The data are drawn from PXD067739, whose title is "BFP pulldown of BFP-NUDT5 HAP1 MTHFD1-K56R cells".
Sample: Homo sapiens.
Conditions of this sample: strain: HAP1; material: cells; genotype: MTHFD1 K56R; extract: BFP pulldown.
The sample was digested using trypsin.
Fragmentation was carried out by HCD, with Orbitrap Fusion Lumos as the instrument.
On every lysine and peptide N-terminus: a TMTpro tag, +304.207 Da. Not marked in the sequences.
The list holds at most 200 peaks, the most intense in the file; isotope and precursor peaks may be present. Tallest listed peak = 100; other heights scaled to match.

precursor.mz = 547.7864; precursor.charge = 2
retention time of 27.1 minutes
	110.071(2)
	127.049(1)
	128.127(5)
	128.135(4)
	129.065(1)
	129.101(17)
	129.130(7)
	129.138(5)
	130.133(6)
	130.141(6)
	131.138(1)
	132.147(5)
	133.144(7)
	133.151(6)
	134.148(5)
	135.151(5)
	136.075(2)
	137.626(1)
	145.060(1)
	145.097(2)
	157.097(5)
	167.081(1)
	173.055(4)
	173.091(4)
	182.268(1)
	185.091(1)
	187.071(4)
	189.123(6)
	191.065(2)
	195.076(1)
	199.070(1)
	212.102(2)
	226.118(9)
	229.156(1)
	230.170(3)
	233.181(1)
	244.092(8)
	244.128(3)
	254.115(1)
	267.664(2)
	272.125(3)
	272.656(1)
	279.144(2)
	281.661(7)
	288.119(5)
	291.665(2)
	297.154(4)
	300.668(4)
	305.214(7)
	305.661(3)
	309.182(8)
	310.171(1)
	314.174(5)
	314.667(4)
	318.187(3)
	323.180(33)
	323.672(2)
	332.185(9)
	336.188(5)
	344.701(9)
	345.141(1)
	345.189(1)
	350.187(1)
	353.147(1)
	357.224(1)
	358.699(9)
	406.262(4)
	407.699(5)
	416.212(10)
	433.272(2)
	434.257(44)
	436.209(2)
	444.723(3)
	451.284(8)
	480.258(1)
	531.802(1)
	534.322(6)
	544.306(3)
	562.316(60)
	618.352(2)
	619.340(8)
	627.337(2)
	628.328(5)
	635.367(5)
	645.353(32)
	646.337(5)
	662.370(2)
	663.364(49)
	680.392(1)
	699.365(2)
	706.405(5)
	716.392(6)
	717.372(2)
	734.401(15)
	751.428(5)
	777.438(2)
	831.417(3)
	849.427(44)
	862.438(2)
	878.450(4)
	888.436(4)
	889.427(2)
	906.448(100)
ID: EQTADGVA
Match probability: 99%
PTMs: only the fixed ones
Elemental formula: C39[13C]7H76N10[15N]2O18
Theoretical neutral mass: 1093.5576 Da
Explained intensity: 71%
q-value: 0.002
Protein match: ADP-sugar pyrophosphatase (NUDT5, Q9UKK9)
Protein positions: 56-63
Measured neutral mass: 1093.558 Da
Peptide ends: one end was not made by the enzyme
Explained peaks:
m/z 128.127: reporter
m/z 128.135: reporter
m/z 129.101: internal-GV-28
m/z 129.130: reporter
m/z 129.138: reporter
m/z 130.133: reporter
m/z 130.141: reporter
m/z 131.138: reporter
m/z 132.147: reporter
m/z 133.144: reporter
m/z 133.151: reporter
m/z 134.148: reporter
m/z 135.151: reporter
m/z 145.060: internal-DG-28
m/z 145.097: internal-TA-28
m/z 157.097: internal-GV
m/z 173.055: internal-DG
m/z 173.091: internal-TA
m/z 187.071: internal-AD
m/z 189.123: y_2
m/z 244.092: internal-ADG
m/z 272.125: internal-DGV
m/z 288.119: internal-TAD
m/z 305.214: cleaved tag
m/z 345.141: internal-TADG
m/z 406.262: a_1
m/z 434.257: b_1
m/z 534.322: a_2
m/z 544.306: b_2-18
m/z 562.316: b_2
m/z 635.367: a_3
m/z 645.353: b_3-18
m/z 646.337: b_3-17
m/z 663.364: b_3
m/z 706.405: a_4
m/z 716.392: b_4-18
m/z 717.372: b_4-17
m/z 734.401: b_4
m/z 831.417: b_5-18
m/z 849.427: b_5
m/z 878.450: a_6
m/z 888.436: b_6-18
m/z 889.427: b_6-17
m/z 906.448: b_6